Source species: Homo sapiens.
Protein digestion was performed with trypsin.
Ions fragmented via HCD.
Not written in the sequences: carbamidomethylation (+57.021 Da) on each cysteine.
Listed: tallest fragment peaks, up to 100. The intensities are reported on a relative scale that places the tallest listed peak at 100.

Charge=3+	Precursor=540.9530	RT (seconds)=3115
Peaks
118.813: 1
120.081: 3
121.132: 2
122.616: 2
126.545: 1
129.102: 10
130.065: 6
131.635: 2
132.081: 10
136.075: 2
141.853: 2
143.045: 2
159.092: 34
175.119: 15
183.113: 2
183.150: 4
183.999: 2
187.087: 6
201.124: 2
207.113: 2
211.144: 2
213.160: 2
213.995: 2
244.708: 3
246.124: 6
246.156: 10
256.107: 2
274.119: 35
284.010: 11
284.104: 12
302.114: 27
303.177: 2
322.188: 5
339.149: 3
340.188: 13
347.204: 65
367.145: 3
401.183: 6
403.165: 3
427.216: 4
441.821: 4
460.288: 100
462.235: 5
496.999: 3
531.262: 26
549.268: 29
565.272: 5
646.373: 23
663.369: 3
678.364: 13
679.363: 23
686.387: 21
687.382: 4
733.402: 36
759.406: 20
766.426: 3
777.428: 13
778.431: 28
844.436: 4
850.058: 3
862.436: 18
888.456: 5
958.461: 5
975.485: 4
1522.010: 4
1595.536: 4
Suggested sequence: KM[Oxidation]SVSPLESWLTAR
Est. probability: 99%
Modified residues: oxidation on M2; Molecular formula: C71H117N19O22S; Intensity explained: 64%; Cleavages seen: 9 of 13; Protein match: Small ribosomal subunit protein mS38 (AURKAIP1, Q9NWT8); Position in protein: 68-81; Species: Homo sapiens; Observed mass: 1619.837 Da
Annotation: 460.288 = y4 | 347.204 = y3 | 733.402 = y6 | 274.119 = internal-SW | 159.092 = immonium W | 549.268 = b5 | 531.262 = b5-H2O | 646.373 = y5 | 759.406 = b7 | 862.436 = y7 | 175.119 = y1 | 340.188 = internal-PLE | 246.156 = y2 | 246.124 = internal-SW-CO | 888.456 = b8 | 958.461 = b9-NH3 | 462.235 = b4 | 844.436 = y7-H2O | 975.485 = b9 | 183.150 = internal-PL-CO | 427.216 = internal-SPLE | 403.165 = internal-ESW | 256.107 = internal-SW-H2O | 211.144 = internal-PL